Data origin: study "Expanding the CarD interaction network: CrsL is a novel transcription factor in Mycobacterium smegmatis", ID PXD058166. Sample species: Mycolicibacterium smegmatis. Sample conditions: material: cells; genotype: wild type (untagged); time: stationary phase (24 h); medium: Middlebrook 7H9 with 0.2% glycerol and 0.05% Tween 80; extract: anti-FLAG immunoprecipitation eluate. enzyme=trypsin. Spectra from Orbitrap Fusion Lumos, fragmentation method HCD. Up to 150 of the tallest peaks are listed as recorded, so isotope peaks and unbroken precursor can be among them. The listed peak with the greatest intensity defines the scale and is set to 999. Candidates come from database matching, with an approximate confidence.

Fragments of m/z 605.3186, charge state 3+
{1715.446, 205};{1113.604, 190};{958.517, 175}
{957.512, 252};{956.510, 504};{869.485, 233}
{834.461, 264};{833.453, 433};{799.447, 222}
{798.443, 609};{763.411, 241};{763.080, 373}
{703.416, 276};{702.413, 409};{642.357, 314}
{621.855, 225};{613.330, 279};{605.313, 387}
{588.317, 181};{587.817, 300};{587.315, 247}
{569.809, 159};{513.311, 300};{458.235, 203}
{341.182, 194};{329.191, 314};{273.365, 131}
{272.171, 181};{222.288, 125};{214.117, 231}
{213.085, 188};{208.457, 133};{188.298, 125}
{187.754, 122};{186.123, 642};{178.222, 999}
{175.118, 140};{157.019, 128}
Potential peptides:
* NVSAQASTVSAGVEALGPR 99%
Mods: none
Formula: C75H128N24O28
Calculated mass: 1812.9330 Da
Intensity explained: 46%
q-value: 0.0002
Taxon: Mycolicibacterium smegmatis
Order not fixed by the main ion series: N1-V2, S3-V9, G12-V13, A15-L16
Fragment ions: 186.123 [a2], 798.443 [y8], 956.510 [y10], 605.313 [precursor+++], 329.191 [y3], 642.357 [y6], 513.311 [y5], 613.330 [y13-H2O++], 957.512 [y10 M+1], 869.485 [y9], 214.117 [b2], 799.447 [y8 M+1], 272.171 [y2], 958.517 [y10 M+2], 569.809 [y12-H2O++], 175.118 [y1]